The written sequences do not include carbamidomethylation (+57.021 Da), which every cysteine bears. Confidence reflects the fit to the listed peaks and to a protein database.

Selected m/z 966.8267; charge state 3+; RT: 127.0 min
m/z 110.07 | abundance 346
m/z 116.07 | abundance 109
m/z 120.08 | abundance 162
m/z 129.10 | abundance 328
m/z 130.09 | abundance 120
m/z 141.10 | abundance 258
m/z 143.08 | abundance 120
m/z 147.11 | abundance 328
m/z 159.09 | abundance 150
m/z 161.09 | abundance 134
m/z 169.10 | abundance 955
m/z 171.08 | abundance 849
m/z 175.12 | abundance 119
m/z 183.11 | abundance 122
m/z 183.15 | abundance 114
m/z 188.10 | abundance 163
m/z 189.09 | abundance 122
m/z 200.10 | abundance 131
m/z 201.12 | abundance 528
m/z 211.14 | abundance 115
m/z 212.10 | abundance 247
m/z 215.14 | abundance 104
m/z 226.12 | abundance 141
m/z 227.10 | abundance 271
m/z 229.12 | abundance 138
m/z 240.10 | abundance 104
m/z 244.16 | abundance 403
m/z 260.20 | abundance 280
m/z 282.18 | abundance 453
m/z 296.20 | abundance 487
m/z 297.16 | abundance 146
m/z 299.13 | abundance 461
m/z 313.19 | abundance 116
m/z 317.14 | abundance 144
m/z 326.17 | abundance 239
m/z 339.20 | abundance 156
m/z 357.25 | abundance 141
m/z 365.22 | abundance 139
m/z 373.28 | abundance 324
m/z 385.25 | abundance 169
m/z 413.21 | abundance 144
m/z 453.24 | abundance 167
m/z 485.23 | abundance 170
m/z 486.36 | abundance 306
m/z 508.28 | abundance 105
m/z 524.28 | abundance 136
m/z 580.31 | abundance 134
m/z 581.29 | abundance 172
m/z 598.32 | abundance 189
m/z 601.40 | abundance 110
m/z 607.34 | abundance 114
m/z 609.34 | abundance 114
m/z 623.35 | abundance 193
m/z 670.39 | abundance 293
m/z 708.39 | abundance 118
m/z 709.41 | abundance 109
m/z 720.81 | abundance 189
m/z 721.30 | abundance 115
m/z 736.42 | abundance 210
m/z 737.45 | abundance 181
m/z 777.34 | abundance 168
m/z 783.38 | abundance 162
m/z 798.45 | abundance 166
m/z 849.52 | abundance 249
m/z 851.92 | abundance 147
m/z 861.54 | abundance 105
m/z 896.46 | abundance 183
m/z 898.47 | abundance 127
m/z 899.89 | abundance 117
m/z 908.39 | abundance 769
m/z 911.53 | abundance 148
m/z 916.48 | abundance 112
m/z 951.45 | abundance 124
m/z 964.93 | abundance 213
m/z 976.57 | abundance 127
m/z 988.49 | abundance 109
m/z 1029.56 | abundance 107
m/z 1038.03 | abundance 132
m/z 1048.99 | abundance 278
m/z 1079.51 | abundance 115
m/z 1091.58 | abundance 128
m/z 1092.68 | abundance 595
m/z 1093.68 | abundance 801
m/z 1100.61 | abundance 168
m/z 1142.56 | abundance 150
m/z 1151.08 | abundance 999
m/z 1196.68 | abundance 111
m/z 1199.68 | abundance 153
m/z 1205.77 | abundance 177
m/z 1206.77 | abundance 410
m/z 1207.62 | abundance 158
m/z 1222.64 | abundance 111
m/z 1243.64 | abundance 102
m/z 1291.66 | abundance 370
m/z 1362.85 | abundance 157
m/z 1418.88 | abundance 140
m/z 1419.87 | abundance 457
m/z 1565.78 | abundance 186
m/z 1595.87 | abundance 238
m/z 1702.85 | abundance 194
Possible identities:
- STQPALPEVSSVHSQQMDDLFDILIK 0.99
Modifications: none
Chemical formula: C127H204N32O43S
Theoretical neutral mass: 2897.4481 Da
Precursor mass error: +3.5 ppm
Share of listed intensity explained: 38%
Bond coverage: 16 of 25
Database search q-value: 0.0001
Protein match: Myocardin-related transcription factor B (Mrtfb, P59759)
Protein positions: 875-900
Taxon: Mus musculus
Fragment annotation: {"imm H": 110.07, "imm F": 120.08, "y1-H2O": 129.10, "y1-NH3": 130.09, "y1": 147.11, "a2": 161.09, "b2-H2O": 171.08, "b2": 189.09, "y2": 260.20, "internal-PAL": 282.18, "internal-QPA": 297.16, "b3-H2O": 299.13, "b3": 317.14, "internal-PEV": 326.17, "y3": 373.28, "internal-PEVS": 413.21, "b5": 485.23, "y4": 486.36, "internal-PALPE": 508.28, "b6-H2O": 580.31, "b6-NH3": 581.29, "b6": 598.32, "y5": 601.40, "internal-PALPEV": 607.34, "y14 2+": 851.92, "y7": 861.54, "y8": 976.57, "y17 2+": 988.49, "y18 2+": 1038.03, "y20-NH3 2+": 1142.56, "y20 2+": 1151.08, "y21 2+": 1207.62, "y10": 1222.64, "y23 2+": 1291.66, "y13": 1565.78, "y14": 1702.85}
Probable co-eluting peptide: LPQPEAVVALLQGVQTDR, charge 2, m/z 967.53; its peaks: y1 175.12, b2 211.14, b3 339.20, y8 916.48, y10 1100.61, y11 1199.68, y15 1595.87

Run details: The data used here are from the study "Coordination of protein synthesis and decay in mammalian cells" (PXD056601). The sample was taken from Mus musculus. Cleaved with trypsin. The instrument in this experiment was Orbitrap Exploris 480; ions were fragmented by HCD.